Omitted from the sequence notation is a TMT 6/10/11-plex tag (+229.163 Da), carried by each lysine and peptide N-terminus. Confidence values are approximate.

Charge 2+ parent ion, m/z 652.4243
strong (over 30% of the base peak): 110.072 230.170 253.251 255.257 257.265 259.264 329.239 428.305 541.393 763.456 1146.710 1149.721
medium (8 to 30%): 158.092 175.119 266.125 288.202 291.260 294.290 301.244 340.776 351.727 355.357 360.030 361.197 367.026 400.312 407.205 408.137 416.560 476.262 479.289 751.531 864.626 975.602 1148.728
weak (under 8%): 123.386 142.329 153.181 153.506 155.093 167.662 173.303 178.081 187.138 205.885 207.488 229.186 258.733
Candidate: VVIPLHQLR, probability 98%
Theoretical neutral mass: 1302.8339 Da
Explained intensity: 46%
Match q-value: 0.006
Protein: Cleavage polyadenylation factor subunit fip1 (KIW84_051560, A0A9D4WMP9)
Location: 202-210
Organism: Pisum sativum
Precursor neutral mass: 1302.834 Da
Assignments: 110.072 (immonium H), 158.092 (y1-17), 175.119 (y1), 230.170 (tag ion), 288.202 (y2), 301.244 (a1), 329.239 (b1), 400.312 (a2), 428.305 (b2), 476.262 (internal PLHQ), 541.393 (b3), 751.531 (b5), 763.456 (y6), 975.602 (y8)

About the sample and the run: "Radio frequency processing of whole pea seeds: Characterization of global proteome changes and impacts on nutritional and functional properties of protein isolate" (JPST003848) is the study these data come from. The origin of the sample is Lathyrus oleraceus subsp. oleraceus. Conditions of this sample: material: seed protein isolate. Proteins were proteolysed with trypsin. Acquisition was done on Q Exactive.